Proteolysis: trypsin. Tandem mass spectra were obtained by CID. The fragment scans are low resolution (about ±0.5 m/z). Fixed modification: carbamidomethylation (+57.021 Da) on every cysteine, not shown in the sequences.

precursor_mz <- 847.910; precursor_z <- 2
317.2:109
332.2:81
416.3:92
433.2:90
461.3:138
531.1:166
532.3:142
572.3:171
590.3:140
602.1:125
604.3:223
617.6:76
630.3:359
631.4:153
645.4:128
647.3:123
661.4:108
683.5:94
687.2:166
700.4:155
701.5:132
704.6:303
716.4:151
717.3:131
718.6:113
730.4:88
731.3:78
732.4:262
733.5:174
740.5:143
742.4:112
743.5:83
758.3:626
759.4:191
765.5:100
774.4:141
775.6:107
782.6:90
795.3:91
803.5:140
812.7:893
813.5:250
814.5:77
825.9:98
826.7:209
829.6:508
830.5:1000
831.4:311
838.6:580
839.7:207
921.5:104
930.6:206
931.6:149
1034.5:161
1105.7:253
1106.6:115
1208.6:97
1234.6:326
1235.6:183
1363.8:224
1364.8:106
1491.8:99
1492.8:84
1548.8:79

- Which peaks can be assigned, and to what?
  332.2 y3 +QGK | 461.3 y4 +E | 590.3 y5 +E | 661.4 y6 +A | 774.4 y7 +I | 930.6 y8 +R | 1208.6 y10 +YD | 704.6 y12++ +AQ | 765.5 b6 | 921.5 b7 +R | 1034.5 b8 +I | 1105.7 b9 +A | 1234.6 b10 +E | 1363.8 b11 +E | 1491.8 b12 +Q | 1548.8 b13 +G | 572.3 y5-H2O | 838.6 precursor-H2O++ | 931.6 y8 isotope | 1106.6 b9 isotope | 1235.6 b10 isotope | 1364.8 b11 isotope | 1492.8 b12 isotope

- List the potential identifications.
  - TWAQYDRIAEEQGK (prob. 0.99)

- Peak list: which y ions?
  y3, y4, y5, y6, y7, y8, y10 and y12.

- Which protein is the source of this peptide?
  Isocitrate dehydrogenase [NADP] (icd, P39126), residues 250 to 263.